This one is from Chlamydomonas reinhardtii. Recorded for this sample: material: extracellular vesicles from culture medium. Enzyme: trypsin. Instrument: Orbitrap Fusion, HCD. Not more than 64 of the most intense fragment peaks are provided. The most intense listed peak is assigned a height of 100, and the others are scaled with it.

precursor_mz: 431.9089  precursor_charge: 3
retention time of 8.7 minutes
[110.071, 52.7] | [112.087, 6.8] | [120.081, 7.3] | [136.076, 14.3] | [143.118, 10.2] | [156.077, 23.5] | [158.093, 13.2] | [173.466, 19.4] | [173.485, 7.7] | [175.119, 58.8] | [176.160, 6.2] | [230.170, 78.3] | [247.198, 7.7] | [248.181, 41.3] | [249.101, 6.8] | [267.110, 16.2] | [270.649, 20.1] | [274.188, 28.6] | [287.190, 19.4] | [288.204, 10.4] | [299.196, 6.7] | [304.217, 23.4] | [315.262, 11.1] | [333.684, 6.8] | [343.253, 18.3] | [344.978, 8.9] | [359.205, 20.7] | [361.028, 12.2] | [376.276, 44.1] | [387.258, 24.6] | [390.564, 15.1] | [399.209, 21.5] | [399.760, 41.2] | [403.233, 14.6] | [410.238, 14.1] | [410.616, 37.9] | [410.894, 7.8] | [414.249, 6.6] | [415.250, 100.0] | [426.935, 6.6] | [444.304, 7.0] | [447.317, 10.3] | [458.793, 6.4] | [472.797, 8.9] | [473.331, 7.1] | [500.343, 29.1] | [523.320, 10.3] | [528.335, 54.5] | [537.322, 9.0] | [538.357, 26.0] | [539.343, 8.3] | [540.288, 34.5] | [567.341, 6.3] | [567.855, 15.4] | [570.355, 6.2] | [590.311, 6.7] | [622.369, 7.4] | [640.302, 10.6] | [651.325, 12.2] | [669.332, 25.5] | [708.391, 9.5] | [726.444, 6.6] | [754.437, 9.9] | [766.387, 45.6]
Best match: (+229.16)-GQLPEHEVR
Confidence: 0.99
Elemental formula: C53[13C]4H93N16[15N]O17 | Calculated monoisotopic mass: 1292.7040 Da | Cleavages seen: 8 of 8 | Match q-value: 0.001 | Source protein: Protein kinase domain-containing protein (CHLRE_12g530000v5, A0A2K3D4S2) | Species: Chlamydomonas reinhardtii | Observed mass: 1292.705 Da | Order not fixed by the main ion series: none
Identified fragments:
ion	m/z
y1	175.119
y2	274.188
y3	403.233
y4	540.288
y4^2	270.649
y5	669.332
y6	766.387
b1	287.190
b2	415.250
b3	528.335
b5	754.437
y1-NH3	158.093
y5-H2O	651.325
a2	387.258
a3	500.343
int EH-H2O	249.101
int EH	267.110
immonium H	110.071
immonium R-NH3	112.087
whole tag	230.170